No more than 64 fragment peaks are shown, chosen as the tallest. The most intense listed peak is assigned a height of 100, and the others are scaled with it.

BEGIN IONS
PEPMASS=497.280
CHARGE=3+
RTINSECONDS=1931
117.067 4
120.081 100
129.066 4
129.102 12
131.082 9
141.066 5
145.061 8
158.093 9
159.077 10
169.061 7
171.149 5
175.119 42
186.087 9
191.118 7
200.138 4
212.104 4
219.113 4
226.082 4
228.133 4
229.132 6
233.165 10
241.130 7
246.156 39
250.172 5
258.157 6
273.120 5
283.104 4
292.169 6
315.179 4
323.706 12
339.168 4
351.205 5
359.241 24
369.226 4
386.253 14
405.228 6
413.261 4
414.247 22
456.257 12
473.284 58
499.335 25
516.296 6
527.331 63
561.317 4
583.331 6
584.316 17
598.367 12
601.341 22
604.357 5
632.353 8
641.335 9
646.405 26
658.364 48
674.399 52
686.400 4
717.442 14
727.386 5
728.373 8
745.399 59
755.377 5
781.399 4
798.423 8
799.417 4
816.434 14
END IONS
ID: QKGVLFASGQNLAR selected as M+1, good
Modifications: none | Monoisotopic mass: 1487.8209 Da | Cleavages seen: 8 of 13 | Organism: Homo sapiens | Residues the ladder does not order: Q1-F6
Fragment ions: b_2-H2O++ 120.081, y_7+ 745.399, y_4+ 473.284, y_6+ 658.364, y_1+ 175.119, y_2+ 246.156, y_3+ 359.241, y_5+ 601.341, y_5-NH3+ 584.316, y_8+ 816.434, y_4-NH3+ 456.257, internal-AS 159.077, internal-AS-CO 131.082, y_1-NH3+ 158.093, internal-GQ 186.087, y_6-NH3+ 641.335, y_8-H2O+ 798.423, internal-SG 145.061, y_7-NH3+ 728.373, internal-FA-CO 191.118, y_2-NH3+ 229.132, internal-AS-H2O 141.066, y_7-H2O+ 727.386, internal-SGQ 273.120, internal-NL 228.133, internal-NL-CO 200.138, internal-SG-CO 117.067, internal-FA 219.113

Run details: The sample is from Homo sapiens. Acquired with HCD fragmentation.